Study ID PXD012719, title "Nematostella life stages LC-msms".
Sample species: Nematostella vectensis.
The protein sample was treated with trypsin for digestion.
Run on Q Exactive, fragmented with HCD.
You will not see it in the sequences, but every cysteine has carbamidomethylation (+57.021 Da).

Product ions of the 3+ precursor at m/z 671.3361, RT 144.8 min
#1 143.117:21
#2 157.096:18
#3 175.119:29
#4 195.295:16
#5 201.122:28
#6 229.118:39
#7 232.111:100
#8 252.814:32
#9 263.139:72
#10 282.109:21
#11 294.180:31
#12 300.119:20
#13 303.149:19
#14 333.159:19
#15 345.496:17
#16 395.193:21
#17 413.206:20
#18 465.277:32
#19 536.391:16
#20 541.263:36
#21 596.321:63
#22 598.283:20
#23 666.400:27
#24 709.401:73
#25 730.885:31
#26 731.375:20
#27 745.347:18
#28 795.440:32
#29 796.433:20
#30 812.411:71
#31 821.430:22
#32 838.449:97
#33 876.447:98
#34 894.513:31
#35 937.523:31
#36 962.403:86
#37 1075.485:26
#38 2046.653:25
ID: DPSIQGFCGIVEIMK[+43.0058]FK
Posterior probability: 90%
Competing matches: nothing close
Modified residues: carbamylation on K15; Elemental formula: C90H142N22O26S2; Calculated mass: 2010.9907 Da; Precursor mass error: -2.1 ppm; Cleavages seen: 12 of 16; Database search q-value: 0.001; From protein: Vitellogenin (NEMVEDRAFT_v1g205229, A7S177); Observed mass: 2010.986 Da
Interpreted peaks: 201.122: SI internal, 229.118: VE internal, 282.109: b3-H2O, 294.180: y2, 300.119: b3, 303.149: MK[+43.0058] internal, 395.193: b4-H2O, 413.206: b4, 465.277: y3, 541.263: b5, 596.321: y4, 598.283: b6, 709.401: y5, 745.347: b7, 821.430: y6-NH3, 838.449: y6, 937.523: y7, 962.403: b9, 1075.485: b10